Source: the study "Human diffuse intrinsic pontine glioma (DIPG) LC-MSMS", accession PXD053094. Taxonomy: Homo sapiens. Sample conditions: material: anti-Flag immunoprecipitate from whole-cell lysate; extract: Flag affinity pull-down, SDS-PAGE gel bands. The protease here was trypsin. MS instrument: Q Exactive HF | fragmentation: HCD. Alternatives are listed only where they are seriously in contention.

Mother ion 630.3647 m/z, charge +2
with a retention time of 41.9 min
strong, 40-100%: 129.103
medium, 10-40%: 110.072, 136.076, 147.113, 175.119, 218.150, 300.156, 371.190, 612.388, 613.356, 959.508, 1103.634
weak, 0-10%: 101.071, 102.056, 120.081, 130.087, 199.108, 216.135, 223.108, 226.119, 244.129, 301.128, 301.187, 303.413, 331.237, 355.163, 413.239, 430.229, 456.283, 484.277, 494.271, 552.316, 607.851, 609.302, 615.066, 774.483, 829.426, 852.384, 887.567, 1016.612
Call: (cam)-VSELKEELKK
Certainty: favoured, 80%
Close rivals: n/a
Observed mass: 1258.715 Da
What each peak is: 102.06 = Imm-E, 129.10 = a1, 130.09 = y1-17, 147.11 = y1, 216.14 = a2, 226.12 = b2-18, 244.13 = b2, 355.16 = b3-18, 552.32 = y9^2+, 774.48 = y6, 887.57 = y7, 1016.61 = y8, 1103.63 = y9